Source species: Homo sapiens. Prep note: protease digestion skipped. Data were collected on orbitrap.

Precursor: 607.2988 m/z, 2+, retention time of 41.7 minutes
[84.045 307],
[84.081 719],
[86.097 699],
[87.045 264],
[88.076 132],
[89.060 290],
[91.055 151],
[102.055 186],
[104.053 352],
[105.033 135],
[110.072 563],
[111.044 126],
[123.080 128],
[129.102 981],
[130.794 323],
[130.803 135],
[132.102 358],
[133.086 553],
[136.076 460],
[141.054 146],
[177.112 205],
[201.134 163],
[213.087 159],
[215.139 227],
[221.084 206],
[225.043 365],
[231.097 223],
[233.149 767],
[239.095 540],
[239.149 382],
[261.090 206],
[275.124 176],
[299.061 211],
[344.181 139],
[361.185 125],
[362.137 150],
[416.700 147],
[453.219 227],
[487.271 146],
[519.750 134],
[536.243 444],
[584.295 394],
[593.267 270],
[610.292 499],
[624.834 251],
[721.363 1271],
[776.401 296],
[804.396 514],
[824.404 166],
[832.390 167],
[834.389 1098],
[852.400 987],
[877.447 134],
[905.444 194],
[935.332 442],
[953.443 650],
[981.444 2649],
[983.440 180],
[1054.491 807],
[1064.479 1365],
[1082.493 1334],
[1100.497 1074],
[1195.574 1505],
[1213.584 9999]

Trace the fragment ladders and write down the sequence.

Converting the precursor at m/z 607.2988 (2+) to neutral mass gives 1212.583 Da.

Stepping through the b ions from the N-terminus, beginning from a proton (1.007):
b(n) 536.243: +535.236 = a gap, left open
b(n) 593.267: +57.024 = G
b(n) 721.363: +128.096 = K
b(n) 852.400: +131.037 = M
b(n) 981.444: +129.044 = E
b(n) 1082.493: +101.049 = T
Step from the last b ion to MH+ less water: 113.09 = L/I

That gives [gap 535.236]GKMETL; these steps do not settle the rest. Mass does not tell L from I, so L stands for either.

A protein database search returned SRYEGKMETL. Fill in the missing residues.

- SRYE: calculated 535.239, observed 535.236
The peptide's calculated mass is 1212.581 Da.

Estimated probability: 0.99
Ion assignments: 84.05 E-18 immonium, 84.08 K-17 immonium, 86.10 L/I immonium, 102.06 E immonium, 104.05 M immonium, 132.10 y1, 136.08 Y immonium, 215.14 y2-18, 233.15 y2, 344.18 y3-18, 361.19 b6(2+), 362.14 internal-MET, 536.24 b4, 593.27 b5, 721.36 b6, 824.40 a7, 834.39 b7-18, 852.40 b7, 953.44 a8, 981.44 b8, 1054.49 a9, 1064.48 b9-18, 1082.49 b9, 1213.58 precursor